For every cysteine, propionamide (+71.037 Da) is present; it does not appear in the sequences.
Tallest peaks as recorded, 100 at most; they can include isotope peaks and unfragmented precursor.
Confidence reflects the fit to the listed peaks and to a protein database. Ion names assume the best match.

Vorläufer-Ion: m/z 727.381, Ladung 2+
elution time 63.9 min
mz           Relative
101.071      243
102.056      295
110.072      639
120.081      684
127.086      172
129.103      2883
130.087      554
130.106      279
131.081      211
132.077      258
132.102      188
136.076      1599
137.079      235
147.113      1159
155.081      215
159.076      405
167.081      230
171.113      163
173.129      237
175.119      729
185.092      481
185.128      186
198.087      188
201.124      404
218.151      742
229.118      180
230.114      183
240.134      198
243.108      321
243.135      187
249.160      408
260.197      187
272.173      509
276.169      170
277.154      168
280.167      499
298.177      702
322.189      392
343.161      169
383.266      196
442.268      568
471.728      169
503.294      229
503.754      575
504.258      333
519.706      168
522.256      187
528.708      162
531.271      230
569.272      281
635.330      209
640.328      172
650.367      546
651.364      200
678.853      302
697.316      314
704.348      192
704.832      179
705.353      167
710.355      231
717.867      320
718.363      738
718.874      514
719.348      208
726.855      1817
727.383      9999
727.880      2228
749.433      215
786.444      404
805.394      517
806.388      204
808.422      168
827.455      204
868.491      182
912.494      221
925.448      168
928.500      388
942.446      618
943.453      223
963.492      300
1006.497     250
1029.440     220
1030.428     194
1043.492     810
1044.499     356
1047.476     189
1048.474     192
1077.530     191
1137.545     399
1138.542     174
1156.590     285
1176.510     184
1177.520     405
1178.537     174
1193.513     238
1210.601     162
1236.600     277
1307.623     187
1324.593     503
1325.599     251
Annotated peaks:
mz,ion
102.056,Imm-E
110.072,Imm-H
129.103,y1-H2O
130.087,y1-NH3
130.106,y1-H2O isotope
147.113,y1
167.081,b2-H2O
185.092,b2
201.124,y2-NH3
218.151,y2
280.167,b3-H2O
298.177,b3
471.728,y8 2+
503.754,b9 2+
504.258,b9 2+ isotope
522.256,y9 2+
569.272,b10 2+
635.330,y11 2+
678.853,y12 2+
718.363,parent-H2O 2+
718.874,parent-NH3 2+
727.383,parent 2+
727.880,parent 2+ isotope
805.394,y7
942.446,y8
943.453,y8 isotope
1006.497,b9
1043.492,y9
1044.499,y9 isotope
1137.545,b10
1138.542,b10 isotope
1156.590,y10
1236.600,b11
1307.623,b12
Putative IDs:
#1 PSLLTHNENMVAK (prob. 99%)
Chemical formula: C62H104N18O20S
Intensity explained: 59%
Bond coverage: 10 of 12
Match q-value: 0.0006
Protein match: Large ribosomal subunit protein uL1 (RPL10A, P62906)
Measured neutral mass: 1452.747 Da
Peptide ends: one end was not made by the enzyme

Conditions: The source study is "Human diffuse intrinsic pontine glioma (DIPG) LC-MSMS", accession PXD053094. The sample was sourced from Homo sapiens. Conditions of this sample: material: anti-Flag immunoprecipitate from whole-cell lysate; extract: Flag affinity pull-down, SDS-PAGE gel bands. Cleaved with trypsin. Instrument: Q Exactive HF; fragmentation: HCD.